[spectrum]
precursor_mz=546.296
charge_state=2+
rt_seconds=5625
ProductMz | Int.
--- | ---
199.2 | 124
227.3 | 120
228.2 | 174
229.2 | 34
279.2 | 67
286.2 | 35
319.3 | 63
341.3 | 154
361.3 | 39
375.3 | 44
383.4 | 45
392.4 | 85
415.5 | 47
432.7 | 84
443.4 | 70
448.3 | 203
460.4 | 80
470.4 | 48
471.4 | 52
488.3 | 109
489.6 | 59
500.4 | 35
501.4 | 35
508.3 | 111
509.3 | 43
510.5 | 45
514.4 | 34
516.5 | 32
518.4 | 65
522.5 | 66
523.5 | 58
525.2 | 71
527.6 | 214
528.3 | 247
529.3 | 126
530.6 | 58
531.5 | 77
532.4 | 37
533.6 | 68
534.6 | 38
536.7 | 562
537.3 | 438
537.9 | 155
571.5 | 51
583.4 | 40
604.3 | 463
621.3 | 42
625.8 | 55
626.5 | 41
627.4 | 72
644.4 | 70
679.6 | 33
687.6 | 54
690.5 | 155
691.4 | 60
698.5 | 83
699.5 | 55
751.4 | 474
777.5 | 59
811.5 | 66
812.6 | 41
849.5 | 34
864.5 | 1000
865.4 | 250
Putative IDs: {"INLFGVESGR": "almost certain, 99%"}
Matched intensity: 53%
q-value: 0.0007
Neutral mass: 1090.577 Da
Stretches of unproven order: I1-N2, G5-V6, S8-R10
Peak identities: 319.3: y3 | 448.3: y4 | 604.3: y6 | 751.4: y7 | 864.5: y8 | 432.7: y8 2+ | 228.2: b2 | 341.3: b3 | 488.3: b4 | 644.4: b6 | 470.4: b4-H2O | 471.4: b4-NH3 | 528.3: b5-NH3 | 627.4: b6-NH3 | 460.4: a4 | 537.3: precursor-H2O 2+ | 865.4: y8 isotope

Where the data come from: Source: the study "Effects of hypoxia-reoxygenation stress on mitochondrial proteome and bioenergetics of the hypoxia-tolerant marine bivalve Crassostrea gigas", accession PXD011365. The sample originates from Magallana gigas. Conditions of this sample: material: gill mitochondria; extract: phosphoprotein-enriched mitochondrial proteins. The digest was prepared with trypsin. Spectra were acquired by CID fragmentation. Low-resolution MS/MS; allow 0.5 m/z on fragment masses.